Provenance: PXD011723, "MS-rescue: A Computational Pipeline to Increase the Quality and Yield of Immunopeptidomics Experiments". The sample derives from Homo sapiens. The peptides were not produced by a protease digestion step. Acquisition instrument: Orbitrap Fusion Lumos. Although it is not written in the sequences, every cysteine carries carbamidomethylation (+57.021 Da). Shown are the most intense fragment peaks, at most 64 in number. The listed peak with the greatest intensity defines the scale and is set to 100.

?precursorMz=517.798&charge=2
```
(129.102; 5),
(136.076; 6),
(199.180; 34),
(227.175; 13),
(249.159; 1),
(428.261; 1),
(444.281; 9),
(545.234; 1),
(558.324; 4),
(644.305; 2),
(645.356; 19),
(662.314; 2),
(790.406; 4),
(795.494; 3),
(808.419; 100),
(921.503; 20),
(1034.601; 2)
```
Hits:
#1 LLYSNPTVK, probability 0.99
Formula: C48H79N11O14
Theoretical neutral mass: 1033.5808 Da
Matched intensity: 95%
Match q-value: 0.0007
Protein's organism: Homo sapiens
Peak annotations: 444.281 -> y_4, 558.324 -> y_5, 645.356 -> y_6, 808.419 -> y_7, 921.503 -> y_8, 227.175 -> b_2, 129.102 -> y_1-H2O, 790.406 -> y_7-H2O, 199.180 -> a_2, 136.076 -> immonium Y